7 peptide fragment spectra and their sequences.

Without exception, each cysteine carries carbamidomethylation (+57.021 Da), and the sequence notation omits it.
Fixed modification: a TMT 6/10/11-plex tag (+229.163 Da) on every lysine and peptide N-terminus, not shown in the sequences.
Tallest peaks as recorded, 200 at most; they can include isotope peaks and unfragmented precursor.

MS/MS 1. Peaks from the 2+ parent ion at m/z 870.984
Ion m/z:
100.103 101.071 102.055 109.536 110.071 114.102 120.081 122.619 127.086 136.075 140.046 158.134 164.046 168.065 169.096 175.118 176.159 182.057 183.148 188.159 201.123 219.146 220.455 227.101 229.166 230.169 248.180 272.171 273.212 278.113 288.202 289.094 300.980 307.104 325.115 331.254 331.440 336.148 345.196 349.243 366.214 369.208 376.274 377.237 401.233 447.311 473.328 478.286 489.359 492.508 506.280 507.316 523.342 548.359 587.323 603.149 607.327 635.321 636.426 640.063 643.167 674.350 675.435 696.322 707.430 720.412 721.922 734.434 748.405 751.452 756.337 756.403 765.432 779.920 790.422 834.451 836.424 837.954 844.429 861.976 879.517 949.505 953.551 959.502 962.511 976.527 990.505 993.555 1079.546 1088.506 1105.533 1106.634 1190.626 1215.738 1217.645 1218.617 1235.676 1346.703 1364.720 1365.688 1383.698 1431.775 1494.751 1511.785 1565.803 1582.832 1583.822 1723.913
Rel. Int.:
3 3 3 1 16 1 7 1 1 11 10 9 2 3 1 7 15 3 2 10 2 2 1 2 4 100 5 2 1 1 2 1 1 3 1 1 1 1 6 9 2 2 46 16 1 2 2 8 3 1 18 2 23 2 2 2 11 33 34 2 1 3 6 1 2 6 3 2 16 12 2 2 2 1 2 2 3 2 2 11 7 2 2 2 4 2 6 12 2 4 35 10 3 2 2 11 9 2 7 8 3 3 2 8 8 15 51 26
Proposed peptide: FEELNQDLFK
Assignment confidence: 0.99
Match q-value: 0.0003 | Source protein: Uncharacterized protein (NEMVEDRAFT_v1g189485, A7SG65)
Peak annotations:
376.274	y1
523.342	y2
636.426	y3
751.452	y4
879.517	y5
993.555	y6
1106.634	y7
1235.676	y8
1364.720	y9
377.237	b1
506.280	b2
635.321	b3
748.405	b4
990.505	b6
1105.533	b7
1218.617	b8
1365.688	b9
976.527	y6-NH3
1346.703	y9-H2O
674.350	y9-NH3^2
844.429	b5-H2O
1088.506	b7-NH3
349.243	a1
478.286	a2
607.327	a3
720.412	a4
962.511	a6
1190.626	a8
861.976	precursor-H2O^2
101.071	Imm-Q
102.055	Imm-E
120.081	Imm-F
230.169	whole tag

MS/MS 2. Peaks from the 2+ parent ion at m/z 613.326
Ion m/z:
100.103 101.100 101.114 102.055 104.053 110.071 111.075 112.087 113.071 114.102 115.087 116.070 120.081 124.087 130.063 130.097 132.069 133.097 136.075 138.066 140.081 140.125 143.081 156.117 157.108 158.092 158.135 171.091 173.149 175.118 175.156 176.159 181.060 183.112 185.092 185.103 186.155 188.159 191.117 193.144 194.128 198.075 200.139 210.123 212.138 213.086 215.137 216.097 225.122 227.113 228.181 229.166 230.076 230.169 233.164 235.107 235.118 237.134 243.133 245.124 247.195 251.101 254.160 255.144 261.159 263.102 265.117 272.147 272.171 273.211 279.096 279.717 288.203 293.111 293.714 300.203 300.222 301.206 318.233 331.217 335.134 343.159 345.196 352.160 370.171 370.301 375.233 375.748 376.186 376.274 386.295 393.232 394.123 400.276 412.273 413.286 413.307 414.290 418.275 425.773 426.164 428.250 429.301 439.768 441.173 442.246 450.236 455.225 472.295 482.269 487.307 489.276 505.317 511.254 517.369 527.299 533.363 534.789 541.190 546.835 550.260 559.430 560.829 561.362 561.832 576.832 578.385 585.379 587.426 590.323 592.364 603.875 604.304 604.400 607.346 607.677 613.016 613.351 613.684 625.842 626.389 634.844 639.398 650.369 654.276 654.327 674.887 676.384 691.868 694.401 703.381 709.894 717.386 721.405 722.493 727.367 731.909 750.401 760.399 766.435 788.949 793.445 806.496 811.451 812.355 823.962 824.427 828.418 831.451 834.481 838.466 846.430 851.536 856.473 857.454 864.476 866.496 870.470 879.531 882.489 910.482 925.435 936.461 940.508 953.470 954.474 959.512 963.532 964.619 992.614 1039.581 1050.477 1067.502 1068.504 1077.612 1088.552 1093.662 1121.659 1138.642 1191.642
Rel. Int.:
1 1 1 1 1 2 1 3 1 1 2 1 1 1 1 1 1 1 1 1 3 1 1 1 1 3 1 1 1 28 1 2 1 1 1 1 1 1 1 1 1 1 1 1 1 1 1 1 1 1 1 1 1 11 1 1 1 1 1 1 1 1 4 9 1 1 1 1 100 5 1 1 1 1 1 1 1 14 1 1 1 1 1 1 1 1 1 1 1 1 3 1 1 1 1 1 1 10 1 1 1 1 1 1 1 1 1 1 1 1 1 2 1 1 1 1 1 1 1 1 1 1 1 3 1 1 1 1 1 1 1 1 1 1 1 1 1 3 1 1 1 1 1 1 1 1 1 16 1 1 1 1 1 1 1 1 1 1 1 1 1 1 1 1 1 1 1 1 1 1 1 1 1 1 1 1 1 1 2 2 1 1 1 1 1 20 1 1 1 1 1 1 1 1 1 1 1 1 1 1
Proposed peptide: ALFDYDPR
Assignment confidence: 0.99
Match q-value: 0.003
Peak annotations:
175.118	y1
272.171	y2
550.260	y4
812.355	y6
925.435	y7
301.206	b1
414.290	b2
561.362	b3
676.384	b4
954.474	b6
157.108	y1-H2O
158.092	y1-NH3
254.160	y2-H2O
255.144	y2-NH3
370.171	y3-NH3
936.461	b6-H2O
273.211	a1
386.295	a2
533.363	a3
185.092	DP-CO internal
213.086	DP internal
233.164	LF-CO internal
235.107	FD-CO internal
251.101	DY-CO internal
261.159	LF internal
263.102	FD internal
279.096	DY internal
376.186	LFD internal
394.123	DYD internal
426.164	FDY internal
541.190	FDYD internal
112.087	Imm-R-NH3
120.081	Imm-F
136.075	Imm-Y
230.169	whole tag

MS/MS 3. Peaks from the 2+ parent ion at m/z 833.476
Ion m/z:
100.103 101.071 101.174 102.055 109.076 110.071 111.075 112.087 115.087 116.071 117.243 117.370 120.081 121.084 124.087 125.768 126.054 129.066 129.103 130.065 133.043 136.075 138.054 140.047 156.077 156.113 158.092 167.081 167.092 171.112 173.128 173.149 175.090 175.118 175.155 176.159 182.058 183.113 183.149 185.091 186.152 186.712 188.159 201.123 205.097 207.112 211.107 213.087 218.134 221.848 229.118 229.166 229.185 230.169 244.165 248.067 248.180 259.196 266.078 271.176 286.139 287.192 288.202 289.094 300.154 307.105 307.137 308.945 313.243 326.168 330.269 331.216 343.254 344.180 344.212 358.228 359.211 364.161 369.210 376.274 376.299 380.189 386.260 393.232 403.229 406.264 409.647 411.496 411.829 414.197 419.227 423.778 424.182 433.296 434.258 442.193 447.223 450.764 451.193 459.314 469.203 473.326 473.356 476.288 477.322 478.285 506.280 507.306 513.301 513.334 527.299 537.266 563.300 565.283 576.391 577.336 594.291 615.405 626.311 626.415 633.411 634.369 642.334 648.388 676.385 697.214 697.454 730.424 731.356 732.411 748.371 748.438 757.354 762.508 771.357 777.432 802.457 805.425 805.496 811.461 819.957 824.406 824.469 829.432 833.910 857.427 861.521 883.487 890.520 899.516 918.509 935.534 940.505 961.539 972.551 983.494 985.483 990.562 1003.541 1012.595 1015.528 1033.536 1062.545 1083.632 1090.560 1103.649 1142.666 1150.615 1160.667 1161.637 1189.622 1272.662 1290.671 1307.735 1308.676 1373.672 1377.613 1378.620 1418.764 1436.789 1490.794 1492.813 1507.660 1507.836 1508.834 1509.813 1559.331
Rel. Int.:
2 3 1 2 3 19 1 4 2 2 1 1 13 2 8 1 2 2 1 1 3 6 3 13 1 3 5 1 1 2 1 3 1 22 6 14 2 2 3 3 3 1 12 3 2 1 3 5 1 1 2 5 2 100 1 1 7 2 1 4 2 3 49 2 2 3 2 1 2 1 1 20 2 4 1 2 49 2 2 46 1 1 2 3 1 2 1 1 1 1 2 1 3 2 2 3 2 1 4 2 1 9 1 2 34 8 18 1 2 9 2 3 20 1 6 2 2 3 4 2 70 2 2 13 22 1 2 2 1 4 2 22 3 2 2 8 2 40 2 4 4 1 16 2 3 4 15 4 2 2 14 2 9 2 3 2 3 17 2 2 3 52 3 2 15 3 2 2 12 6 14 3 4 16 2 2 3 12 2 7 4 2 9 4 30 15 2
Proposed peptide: EFGLEIDGVTK
Assignment confidence: 0.99
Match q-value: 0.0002 | Source protein: Laminin G domain-containing protein (NEMVEDRAFT_v1g245332, A7SHM6)
Peak annotations:
376.274	y1
477.322	y2
576.391	y3
633.411	y4
748.438	y5
861.521	y6
990.562	y7
1103.649	y8
1160.667	y9
1307.735	y10
359.211	b1
506.280	b2
563.300	b3
676.385	b4
805.425	b5
918.509	b6
1033.536	b7
1090.560	b8
1189.622	b9
1290.671	b10
459.314	y2-H2O
615.405	y4-H2O
730.424	y5-H2O
972.551	y7-H2O
1142.666	y9-H2O
1015.528	b7-H2O
1272.662	b10-H2O
331.216	a1
478.285	a2
648.388	a4
777.432	a5
890.520	a6
1161.637	a9
824.469	precursor-H2O^2
171.112	GL internal
173.128	VT-CO internal
183.113	VT-H2O internal
201.123	VT internal
205.097	FG internal
229.118	ID internal
286.139	IDG internal
300.154	GLE internal
447.223	FGLE internal
102.055	Imm-E
120.081	Imm-F
230.169	whole tag
121.084	Imm-F isotope

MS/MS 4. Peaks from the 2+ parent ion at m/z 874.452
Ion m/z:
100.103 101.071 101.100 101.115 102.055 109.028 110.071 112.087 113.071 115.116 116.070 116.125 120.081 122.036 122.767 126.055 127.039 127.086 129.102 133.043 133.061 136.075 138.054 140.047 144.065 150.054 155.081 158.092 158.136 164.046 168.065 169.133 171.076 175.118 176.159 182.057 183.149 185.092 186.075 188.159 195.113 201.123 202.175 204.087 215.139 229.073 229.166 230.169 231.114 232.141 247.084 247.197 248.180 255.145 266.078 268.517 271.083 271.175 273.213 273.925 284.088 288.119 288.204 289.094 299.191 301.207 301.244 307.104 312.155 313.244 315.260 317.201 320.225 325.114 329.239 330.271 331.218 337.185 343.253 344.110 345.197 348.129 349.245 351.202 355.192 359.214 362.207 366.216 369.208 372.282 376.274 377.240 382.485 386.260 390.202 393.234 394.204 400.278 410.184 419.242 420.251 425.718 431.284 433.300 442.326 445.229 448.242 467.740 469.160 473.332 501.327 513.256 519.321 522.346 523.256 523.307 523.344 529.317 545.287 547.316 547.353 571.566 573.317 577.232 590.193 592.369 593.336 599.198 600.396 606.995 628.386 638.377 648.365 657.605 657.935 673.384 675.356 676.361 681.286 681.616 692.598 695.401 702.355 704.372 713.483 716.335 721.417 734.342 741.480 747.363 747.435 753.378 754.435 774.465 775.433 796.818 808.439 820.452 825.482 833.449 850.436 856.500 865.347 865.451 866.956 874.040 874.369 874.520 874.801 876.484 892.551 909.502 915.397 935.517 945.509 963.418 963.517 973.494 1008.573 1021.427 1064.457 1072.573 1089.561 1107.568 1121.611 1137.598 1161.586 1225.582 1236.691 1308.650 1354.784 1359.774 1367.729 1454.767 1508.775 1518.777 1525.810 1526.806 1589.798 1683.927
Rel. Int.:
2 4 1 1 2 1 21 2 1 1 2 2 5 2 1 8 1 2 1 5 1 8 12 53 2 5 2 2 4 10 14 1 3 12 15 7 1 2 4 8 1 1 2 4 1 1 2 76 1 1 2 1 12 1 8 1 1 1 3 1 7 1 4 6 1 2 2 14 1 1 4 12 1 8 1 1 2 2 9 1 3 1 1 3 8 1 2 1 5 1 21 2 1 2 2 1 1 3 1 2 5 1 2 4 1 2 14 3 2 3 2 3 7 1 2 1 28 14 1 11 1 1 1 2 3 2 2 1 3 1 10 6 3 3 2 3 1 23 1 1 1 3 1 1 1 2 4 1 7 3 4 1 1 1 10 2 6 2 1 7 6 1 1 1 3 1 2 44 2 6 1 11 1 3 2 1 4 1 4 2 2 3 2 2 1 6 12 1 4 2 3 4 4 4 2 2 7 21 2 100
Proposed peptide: SMVEVTSM[Oxidation]DFK
Assignment confidence: 0.99
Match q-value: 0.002 | Source protein: Nucleophosmin (NEMVEDRAFT_v1g241784, A7RZK8)
Peak annotations:
376.274	y1
523.344	y2
638.377	y3
973.494	y6
1072.573	y7
317.201	b1
448.242	b2
547.316	b3
676.361	b4
775.433	b5
876.484	b6
963.517	b7
1225.582	b9
721.417	y4-CH4SO
909.502	y6-CH4SO
1367.729	y10-CH4SO
945.509	b7-H2O
1308.650	b10-CH4SO
420.251	a2
519.321	a3
648.365	a4
747.435	a5
935.517	a7
865.451	precursor-H2O^2
102.055	Imm-E
120.081	Imm-F

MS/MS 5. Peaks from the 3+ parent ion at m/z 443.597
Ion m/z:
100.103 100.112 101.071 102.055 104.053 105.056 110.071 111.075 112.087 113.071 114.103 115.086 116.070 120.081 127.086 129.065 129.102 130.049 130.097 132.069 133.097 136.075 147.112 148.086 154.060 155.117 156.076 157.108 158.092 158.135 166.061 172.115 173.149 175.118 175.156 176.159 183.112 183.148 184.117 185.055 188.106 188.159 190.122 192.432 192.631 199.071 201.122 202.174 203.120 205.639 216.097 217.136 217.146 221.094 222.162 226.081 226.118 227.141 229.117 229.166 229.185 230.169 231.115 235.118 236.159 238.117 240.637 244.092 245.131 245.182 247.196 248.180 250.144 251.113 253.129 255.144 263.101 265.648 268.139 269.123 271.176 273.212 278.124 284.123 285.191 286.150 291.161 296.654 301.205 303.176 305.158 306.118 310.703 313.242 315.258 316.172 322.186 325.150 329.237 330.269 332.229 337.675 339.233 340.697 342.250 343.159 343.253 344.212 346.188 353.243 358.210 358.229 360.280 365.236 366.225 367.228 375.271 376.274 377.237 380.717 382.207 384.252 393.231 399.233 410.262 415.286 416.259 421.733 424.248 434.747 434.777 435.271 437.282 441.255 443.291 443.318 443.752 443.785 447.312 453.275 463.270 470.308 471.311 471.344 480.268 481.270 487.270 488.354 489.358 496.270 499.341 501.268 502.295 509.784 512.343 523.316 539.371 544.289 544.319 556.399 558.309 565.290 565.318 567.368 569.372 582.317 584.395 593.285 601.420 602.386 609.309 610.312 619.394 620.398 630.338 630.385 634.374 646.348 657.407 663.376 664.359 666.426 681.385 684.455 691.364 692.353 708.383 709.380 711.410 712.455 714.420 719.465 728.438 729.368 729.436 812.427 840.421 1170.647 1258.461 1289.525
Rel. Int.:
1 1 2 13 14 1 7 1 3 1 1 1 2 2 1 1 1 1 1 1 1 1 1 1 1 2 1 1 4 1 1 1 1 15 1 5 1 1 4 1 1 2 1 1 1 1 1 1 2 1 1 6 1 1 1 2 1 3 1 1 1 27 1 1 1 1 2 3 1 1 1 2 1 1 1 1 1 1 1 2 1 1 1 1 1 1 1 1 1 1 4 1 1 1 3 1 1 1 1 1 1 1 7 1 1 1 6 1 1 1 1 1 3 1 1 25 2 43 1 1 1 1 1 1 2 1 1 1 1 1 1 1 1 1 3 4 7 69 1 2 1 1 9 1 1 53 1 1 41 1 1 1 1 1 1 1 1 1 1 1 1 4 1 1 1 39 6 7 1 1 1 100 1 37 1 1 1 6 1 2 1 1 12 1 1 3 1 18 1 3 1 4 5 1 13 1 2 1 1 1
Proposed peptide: HNEVMLK
Assignment confidence: 0.99
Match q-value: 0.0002 | Source protein: Heme-binding protein 1 (NEMVEDRAFT_v1g114661, A7SDW1)
Peak annotations:
376.274	y1
489.358	y2
245.182	y2^2
620.398	y3
310.703	y3^2
719.465	y4
367.228	b1
184.117	b1^2
481.270	b2
610.312	b3
709.380	b4
840.421	b5
471.344	y2-H2O
602.386	y3-H2O
593.285	b3-NH3
296.654	b3-H2O^2
691.364	b4-H2O
692.353	b4-NH3
346.188	b4-H2O^2
339.233	a1
453.275	a2
582.317	a3
681.385	a4
812.427	a5
201.122	EV-CO internal
203.120	VM-CO internal
216.097	NE-CO internal
217.136	ML-CO internal
226.081	NE-H2O internal
229.117	EV internal
231.115	VM internal
244.092	NE internal
245.131	ML internal
325.150	NEV-H2O internal
343.159	NEV internal
102.055	Imm-E
104.053	Imm-M
110.071	Imm-H
230.169	whole tag
105.056	Imm-M isotope
111.075	Imm-H isotope

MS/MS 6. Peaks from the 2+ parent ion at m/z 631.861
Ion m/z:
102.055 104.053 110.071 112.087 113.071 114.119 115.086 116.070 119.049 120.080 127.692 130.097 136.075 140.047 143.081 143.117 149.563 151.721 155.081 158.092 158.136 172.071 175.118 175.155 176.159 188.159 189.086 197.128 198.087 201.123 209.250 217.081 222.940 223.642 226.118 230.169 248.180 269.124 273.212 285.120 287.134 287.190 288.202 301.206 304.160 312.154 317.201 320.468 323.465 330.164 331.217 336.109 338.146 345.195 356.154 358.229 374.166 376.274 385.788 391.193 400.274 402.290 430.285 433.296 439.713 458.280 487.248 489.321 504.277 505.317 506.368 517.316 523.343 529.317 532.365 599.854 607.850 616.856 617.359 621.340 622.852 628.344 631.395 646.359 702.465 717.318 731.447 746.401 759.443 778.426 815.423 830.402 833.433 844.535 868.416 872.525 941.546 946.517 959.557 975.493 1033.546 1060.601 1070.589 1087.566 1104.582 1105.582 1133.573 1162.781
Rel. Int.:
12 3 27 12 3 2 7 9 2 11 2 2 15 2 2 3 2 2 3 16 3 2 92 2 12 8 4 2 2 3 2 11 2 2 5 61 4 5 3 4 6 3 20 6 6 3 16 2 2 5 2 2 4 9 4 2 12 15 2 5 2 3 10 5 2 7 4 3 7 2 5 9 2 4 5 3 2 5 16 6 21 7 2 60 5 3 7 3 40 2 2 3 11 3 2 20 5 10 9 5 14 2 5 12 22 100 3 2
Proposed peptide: SLSEILSER
Assignment confidence: 0.99
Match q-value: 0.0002 | Source protein: Band 7 domain-containing protein (NEMVEDRAFT_v1g98373, A7RZ14)
Peak annotations:
175.118	y1
304.160	y2
391.193	y3
504.277	y4
617.359	y5
746.401	y6
833.433	y7
946.517	y8
317.201	b1
430.285	b2
517.316	b3
646.359	b4
759.443	b5
872.525	b6
959.557	b7
158.092	y1-NH3
287.134	y2-NH3
374.166	y3-NH3
487.248	y4-NH3
815.423	y7-H2O
628.344	b4-H2O
941.546	b7-H2O
1070.589	b8-H2O
402.290	a2
489.321	a3
731.447	a5
844.535	a6
622.852	precursor-H2O^2
189.086	SE-CO internal
201.123	LS internal
217.081	SE internal
312.154	LSE-H2O internal
330.164	LSE internal
102.055	Imm-E
112.087	Imm-R-NH3
230.169	whole tag

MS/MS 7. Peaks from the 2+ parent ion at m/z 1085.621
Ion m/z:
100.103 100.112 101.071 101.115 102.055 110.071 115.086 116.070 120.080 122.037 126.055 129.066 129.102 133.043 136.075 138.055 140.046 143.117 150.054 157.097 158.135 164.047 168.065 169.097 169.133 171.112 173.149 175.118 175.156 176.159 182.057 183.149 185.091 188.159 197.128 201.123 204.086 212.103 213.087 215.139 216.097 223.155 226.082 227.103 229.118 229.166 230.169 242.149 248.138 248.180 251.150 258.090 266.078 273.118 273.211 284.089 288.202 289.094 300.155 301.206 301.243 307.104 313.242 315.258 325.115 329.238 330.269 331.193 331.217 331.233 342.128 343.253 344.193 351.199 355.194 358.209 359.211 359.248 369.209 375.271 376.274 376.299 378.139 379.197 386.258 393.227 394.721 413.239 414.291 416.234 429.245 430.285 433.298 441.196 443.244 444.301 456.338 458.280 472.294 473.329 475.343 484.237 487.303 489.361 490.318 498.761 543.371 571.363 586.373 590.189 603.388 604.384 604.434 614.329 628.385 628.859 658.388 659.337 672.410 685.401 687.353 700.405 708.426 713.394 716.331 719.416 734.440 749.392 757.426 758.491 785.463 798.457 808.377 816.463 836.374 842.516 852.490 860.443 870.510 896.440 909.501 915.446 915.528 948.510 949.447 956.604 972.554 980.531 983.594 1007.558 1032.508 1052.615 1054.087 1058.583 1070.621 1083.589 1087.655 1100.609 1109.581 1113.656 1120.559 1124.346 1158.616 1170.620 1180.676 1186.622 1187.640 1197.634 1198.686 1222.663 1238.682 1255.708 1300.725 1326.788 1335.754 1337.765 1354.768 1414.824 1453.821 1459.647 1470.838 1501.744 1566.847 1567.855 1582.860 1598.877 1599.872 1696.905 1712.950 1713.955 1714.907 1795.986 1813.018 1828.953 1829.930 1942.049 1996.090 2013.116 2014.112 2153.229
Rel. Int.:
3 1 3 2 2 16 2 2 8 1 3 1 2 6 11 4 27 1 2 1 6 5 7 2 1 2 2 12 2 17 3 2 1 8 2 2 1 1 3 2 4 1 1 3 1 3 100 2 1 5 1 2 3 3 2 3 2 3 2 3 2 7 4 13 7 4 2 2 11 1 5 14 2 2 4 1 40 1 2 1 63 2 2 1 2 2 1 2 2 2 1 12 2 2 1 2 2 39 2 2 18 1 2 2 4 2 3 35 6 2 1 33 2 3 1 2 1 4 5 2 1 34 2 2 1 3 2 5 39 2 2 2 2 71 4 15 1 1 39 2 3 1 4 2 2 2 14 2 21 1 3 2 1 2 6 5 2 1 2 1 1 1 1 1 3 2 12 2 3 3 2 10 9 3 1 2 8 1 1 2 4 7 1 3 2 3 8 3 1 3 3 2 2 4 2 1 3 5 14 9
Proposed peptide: EVLEGIISQGVPDEVK
Assignment confidence: 0.99
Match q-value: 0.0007 | Source protein: Urocanate hydratase (NEMVEDRAFT_v1g239590, A7RNH9)
Peak annotations:
376.274	y1
475.343	y2
604.384	y3
719.416	y4
816.463	y5
915.528	y6
972.554	y7
1100.609	y8
1187.640	y9
1300.725	y10
1470.838	y12
1599.872	y13
1712.950	y14
359.211	b1
458.280	b2
571.363	b3
700.405	b4
757.426	b5
870.510	b6
983.594	b7
1070.621	b8
1198.686	b9
1255.708	b10
1354.768	b11
1566.847	b13
359.248	y1-NH3
586.373	y3-H2O
798.457	y5-H2O
1083.589	y8-NH3
1170.620	y9-NH3
1582.860	y13-NH3
1052.615	b8-H2O
1180.676	b9-H2O
1238.682	b10-NH3
331.217	a1
430.285	a2
543.371	a3
672.410	a4
842.516	a6
129.102	GV-CO internal
143.117	GI-CO internal
157.097	GV internal
169.133	VP-CO internal
171.112	GI internal
185.091	PD-CO internal
197.128	VP internal
201.123	IS internal
213.087	PD internal
216.097	SQ internal
229.118	EV internal
273.118	SQG internal
300.155	LEG internal
342.128	PDE internal
413.239	LEGI internal
441.196	VPDE internal
101.071	Imm-Q
102.055	Imm-E
230.169	whole tag

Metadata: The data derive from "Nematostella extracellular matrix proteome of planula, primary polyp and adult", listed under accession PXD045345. The sample under study is from Nematostella vectensis. Digestion: trypsin. Instrument | Q Exactive.